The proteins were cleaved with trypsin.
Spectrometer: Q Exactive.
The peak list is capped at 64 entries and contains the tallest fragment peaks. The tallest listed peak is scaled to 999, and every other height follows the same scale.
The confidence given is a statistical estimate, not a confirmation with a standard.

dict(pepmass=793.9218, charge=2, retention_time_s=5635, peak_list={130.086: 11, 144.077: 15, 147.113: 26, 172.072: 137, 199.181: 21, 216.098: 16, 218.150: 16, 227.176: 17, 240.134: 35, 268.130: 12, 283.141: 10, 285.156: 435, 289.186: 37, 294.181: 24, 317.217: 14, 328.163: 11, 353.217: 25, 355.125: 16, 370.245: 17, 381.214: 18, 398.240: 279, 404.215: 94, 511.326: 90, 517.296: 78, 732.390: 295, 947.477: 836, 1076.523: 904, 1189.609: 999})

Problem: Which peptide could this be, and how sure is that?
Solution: [Carbamyl]-QLLLESQSQLDAAK - fairly high

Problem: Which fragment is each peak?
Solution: 147.113: y1; 218.150: y2; 289.186: y3; 404.215: y4; 517.296: y5; 732.390: y7; 947.477: y9; 1076.523: y10; 1189.609: y11; 172.072: b1; 285.156: b2; 398.240: b3; 511.326: b4; 130.086: y1-NH3; 268.130: b2-NH3; 381.214: b3-NH3; 144.077: a1; 370.245: a3; 199.181: int LL-CO; 216.098: int SQ; 227.176: int LL